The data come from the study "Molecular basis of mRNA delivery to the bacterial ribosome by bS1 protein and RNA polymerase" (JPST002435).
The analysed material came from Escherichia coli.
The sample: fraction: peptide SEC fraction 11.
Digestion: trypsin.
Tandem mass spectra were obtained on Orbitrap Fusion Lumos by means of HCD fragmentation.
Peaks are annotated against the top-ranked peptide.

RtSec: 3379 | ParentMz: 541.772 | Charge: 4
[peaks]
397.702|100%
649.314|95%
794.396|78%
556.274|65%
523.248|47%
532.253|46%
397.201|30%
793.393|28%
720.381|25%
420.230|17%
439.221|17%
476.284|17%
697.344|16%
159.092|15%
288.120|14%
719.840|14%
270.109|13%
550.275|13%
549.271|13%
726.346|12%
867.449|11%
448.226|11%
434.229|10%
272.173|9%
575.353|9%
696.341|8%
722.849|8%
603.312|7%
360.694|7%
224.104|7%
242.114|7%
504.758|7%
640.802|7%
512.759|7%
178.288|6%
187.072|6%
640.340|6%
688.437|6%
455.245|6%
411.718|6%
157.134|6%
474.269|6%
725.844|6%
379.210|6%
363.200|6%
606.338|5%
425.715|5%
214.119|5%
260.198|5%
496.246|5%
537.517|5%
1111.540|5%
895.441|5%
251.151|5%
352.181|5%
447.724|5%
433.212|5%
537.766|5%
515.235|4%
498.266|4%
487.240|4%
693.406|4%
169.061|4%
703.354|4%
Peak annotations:
693.406: y5
455.245: y7++
512.759: y8++
1111.540: y9
556.274: y9++
649.314: y10++
433.212: y10+++
722.849: y11++
251.151: b2
379.210: b3
606.338: b5
720.381: b6
360.694: b6++
867.449: b7
434.229: b7++
640.802: y10-NH3++
703.354: b6-NH3
352.181: b6-NH3++
425.715: b7-NH3++
537.517: prec-NH3++++
159.092: Imm-W
537.766: prec-NH3++++ M+1
Best candidate: LHQINNFWSDSEYRLNK 99%
Modifications: none
Calculated mass: 2163.0498 Da
Matched intensity: 33%
Backbone bonds with an ion: 9 of 16
Measured neutral mass: 2163.059 Da
Order not shown by the fragments: L1-H2, I4-N5, S11-E12, Y13-K17